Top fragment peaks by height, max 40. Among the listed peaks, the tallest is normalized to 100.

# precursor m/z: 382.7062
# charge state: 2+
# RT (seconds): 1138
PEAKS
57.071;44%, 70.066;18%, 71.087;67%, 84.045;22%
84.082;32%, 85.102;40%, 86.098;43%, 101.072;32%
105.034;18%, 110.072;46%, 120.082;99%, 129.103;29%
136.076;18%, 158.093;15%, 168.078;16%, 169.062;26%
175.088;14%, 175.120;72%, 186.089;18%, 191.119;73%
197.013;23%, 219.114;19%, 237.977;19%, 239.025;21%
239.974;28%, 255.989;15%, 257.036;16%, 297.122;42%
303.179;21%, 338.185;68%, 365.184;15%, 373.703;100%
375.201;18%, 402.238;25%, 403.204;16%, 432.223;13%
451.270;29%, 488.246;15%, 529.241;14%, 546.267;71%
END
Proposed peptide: AGGQIYR
Match confidence: 90%
Formula: C33H53N11O10
Explained intensity: 36%
Residues whose order the peaks leave open: A1-G3
What each peak is: 84.045 [Imm-Q-NH3], 86.098 [Imm-L/I], 101.072 [a2], 136.076 [Imm-Y], 158.093 [a3], 168.078 [b3-H2O], 175.120 [y1], 186.089 [b3], 297.122 [b4-NH3], 338.185 [y2], 373.703 [precursor-H2O++], 451.270 [y3]

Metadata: Protease: trypsin. Run on Q Exactive.